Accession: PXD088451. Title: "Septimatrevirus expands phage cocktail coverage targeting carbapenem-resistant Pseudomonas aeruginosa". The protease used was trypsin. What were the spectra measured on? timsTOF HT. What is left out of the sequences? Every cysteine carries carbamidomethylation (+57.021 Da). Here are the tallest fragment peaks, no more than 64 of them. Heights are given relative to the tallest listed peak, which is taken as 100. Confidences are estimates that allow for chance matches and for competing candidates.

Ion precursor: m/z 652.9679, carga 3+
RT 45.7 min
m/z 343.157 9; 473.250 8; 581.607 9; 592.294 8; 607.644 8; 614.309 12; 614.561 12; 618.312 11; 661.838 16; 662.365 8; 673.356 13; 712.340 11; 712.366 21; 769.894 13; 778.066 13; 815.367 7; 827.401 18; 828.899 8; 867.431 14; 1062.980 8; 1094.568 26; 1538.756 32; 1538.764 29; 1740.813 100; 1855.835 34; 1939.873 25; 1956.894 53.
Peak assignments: 473.250 is y4, 661.838 is y12++, 673.356 is y6, 712.366 is y13++, 769.894 is y14++, 827.401 is y15++, 867.431 is y8, 1094.568 is y10, 1538.756 is y14, 1740.813 is y16, 1855.835 is y17, 1956.894 is prec
Peptide matches: {"TDSDDTDINLGHTVNPSR": "99%"}
Calculated mass: 1955.8821 Da | Error: -0.1 ppm | Neutral mass: 1955.882 Da